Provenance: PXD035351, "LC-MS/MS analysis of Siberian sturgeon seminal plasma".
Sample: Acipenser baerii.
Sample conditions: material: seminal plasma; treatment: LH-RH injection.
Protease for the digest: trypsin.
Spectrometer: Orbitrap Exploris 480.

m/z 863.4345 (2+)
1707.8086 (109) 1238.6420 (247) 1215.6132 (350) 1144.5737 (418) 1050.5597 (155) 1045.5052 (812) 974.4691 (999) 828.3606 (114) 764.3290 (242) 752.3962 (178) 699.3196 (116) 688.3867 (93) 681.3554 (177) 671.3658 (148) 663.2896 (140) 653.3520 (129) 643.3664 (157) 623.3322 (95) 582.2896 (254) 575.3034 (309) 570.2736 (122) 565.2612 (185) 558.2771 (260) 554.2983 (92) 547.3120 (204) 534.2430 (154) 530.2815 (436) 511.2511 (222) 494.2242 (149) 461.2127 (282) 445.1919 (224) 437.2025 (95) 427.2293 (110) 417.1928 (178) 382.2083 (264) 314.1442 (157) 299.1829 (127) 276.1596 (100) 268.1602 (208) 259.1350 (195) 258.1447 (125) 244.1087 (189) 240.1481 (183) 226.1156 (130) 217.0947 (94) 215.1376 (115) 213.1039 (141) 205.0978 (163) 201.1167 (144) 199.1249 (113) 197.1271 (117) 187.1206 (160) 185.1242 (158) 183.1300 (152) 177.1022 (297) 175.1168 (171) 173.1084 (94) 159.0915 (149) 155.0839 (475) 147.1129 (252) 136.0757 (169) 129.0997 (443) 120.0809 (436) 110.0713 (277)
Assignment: PGINEAVAPLTEEEEK
Estimated probability: 0.99
Alternatives: n/a
PTMs: none; Monoisotopic mass: 1724.8469 Da; Precursor error: +4.4 ppm; Share of listed intensity explained: 42%; Backbone bonds with an ion: 11 of 15; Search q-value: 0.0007; Measured neutral mass: 1724.854 Da; Peptide ends: one end was not made by the enzyme; Residues the ladder does not order: P1-G2, I3-N4, P9-L10
Peak identities: 147.1129 [y1]; 155.0839 [b2]; 258.1447 [y2-H2O]; 276.1596 [y2]; 382.2083 [b4]; 494.2242 [b5-NH3]; 511.2511 [b5]; 534.2430 [y4]; 554.2983 [a6]; 565.2612 [b6-NH3]; 570.2736 [int(PLTEE)]; 582.2896 [b6]; 663.2896 [y5]; 681.3554 [b7]; 699.3196 [int(PLTEEE)]; 752.3962 [b8]; 764.3290 [y6]; 974.4691 [y8]; 1045.5052 [y9]; 1144.5737 [y10]; 1215.6132 [y11]